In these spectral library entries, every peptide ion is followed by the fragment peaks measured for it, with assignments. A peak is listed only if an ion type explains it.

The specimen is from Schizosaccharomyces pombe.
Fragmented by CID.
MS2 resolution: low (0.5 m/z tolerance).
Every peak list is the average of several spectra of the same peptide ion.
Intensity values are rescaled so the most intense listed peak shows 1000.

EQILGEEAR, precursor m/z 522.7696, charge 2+
787.40(129) [y7]
675.40(40) [y6 13C]
674.40(372) [y6]
653.20(20) [b6-H2O 13C]
652.30(112) [b6-H2O]
562.30(86) [y5 13C]
561.30(1000) [y5]
504.30(301) [y4]
486.30(29) [y4-H2O]
484.40(41) [b4]
394.30(41) [y7^2]
376.30(37) [y3 13C]
375.20(228) [y3]
371.20(22) [b3]
354.10(23) [b3-H2O 13C]
353.10(305) [b3-H2O]
258.20(25) [b2]
246.20(104) [y2]
240.10(59) [b2-H2O]
175.20(33) [y1]
ID confidence: high

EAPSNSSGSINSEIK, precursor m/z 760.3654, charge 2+
1135.50(30) [y11]
1022.50(14) [y10 13C]
1021.50(84) [y10]
935.50(19) [y9 13C]
934.50(100) [y9]
848.50(27) [y8 13C]
847.50(102) [y8]
790.60(37) [y7]
703.30(33) [y6]
660.30(1000) [y13^2]
651.50(166) [y13-H2O^2]
590.30(87) [y5]
476.30(37) [y4]
281.10(21) [b3-NH3]
ID confidence: high

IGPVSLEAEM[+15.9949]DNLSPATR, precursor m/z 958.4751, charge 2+
1741.90(85) [b17]
1723.80(69) [b17-H2O]
1550.70(125) [y14 13C]
1549.70(220) [y14]
1473.60(318) [b14 13C]
1472.60(517) [b14]
1462.70(99) [y13]
1455.50(372) [b14-H2O 13C]
1454.70(382) [b14-H2O]
1386.70(335) [b13 13C]
1385.50(593) [b13]
1369.50(86) [b13-NH3 13C]
1368.50(150) [b13-NH3]
1350.70(140) [y12 13C]
1349.60(272) [y12]
1273.50(98) [b12 13C]
1272.50(104) [b12]
1221.70(168) [y11 13C]
1220.50(382) [y11]
1158.60(107) [b11]
1150.50(103) [y10 13C]
1149.50(256) [y10]
1131.40(102) [y10-H2O]
1043.40(69) [b10]
1021.40(76) [y9 13C]
1020.40(197) [y9]
949.60(90) [parent-H2O^2]
902.10(99) [y17^2]
897.60(72) [b9 13C]
896.50(128) [b9]
873.50(254) [y8]
767.30(60) [b8]
758.50(199) [y7]
696.40(66) [b7]
644.30(185) [y6]
532.30(138) [y5 13C]
531.30(899) [y5]
445.30(137) [y4 13C]
444.30(1000) [y4]
426.40(91) [a5 or y4-H2O]
ID confidence: high

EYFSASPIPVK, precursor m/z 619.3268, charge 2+
1091.50(148) [b10]
1073.50(170) [b10-H2O]
945.50(315) [y9]
895.40(441) [b8]
878.30(87) [b8-H2O 13C]
877.40(796) [b8-H2O]
798.40(381) [y8]
685.40(118) [b6]
640.40(1000) [y6]
610.00(733) [parent-H2O^2]
598.20(524) [b5]
580.30(250) [b5-H2O]
553.40(486) [y5]
473.30(131) [y9^2]
464.30(80) [y9-H2O^2]
422.20(88) [b3-H2O]
343.30(997) [y3]
ID confidence: high

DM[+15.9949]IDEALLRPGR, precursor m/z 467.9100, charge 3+
570.60(1000) [y10^2]
514.00(480) [y9^2]
459.30(101) [b8^2]
456.40(177) [y8^2]
391.80(47) [y7^2]
376.20(32) [b3]
356.30(21) [y6^2]
263.20(102) [b2]
ID confidence: high

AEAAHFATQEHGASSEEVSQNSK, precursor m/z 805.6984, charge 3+
1222.50(269) [y12]
1165.70(303) [y11]
1056.50(649) [b10]
1037.10(1000) [y19^2]
970.50(340) [b19^2]
968.50(909) [y18^2]
959.50(370) [y18-H2O^2]
739.40(433) [y21^3 or b15-H2O^2]
662.10(508) [y6]
627.40(174) [b6]
597.50(272) [b11^2]
563.40(437) [y5]
ID confidence: high